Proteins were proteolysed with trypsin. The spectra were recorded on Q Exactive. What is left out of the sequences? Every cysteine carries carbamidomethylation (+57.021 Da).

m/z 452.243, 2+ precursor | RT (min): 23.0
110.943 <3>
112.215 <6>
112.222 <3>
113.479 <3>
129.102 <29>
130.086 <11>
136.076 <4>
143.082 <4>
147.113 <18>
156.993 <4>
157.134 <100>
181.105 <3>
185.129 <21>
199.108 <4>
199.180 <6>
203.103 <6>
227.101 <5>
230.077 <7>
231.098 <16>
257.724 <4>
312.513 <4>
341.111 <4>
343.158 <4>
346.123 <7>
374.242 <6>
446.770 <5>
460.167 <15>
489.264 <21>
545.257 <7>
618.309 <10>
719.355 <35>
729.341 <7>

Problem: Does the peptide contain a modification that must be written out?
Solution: Negative.

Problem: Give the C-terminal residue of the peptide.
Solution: Lysine [K].

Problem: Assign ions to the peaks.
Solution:
  129.102 y1-H2O
  130.086 y1-NH3
  147.113 y1
  157.134 a2
  185.129 b2
  203.103 int. TE-CO
  230.077 int. DN
  231.098 int. TE
  346.123 int. TED
  374.242 y3
  460.167 int. TEDN
  489.264 y4
  618.309 y5
  719.355 y6

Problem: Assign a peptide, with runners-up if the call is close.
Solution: ALTEDNIK
How sure: confident, 99%

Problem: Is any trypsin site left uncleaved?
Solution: None present.

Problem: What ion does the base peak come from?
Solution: The ion a2 accounts for m/z 157.134: the first 2 residues (AL), charge 1+, minus CO.

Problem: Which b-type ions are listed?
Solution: b2.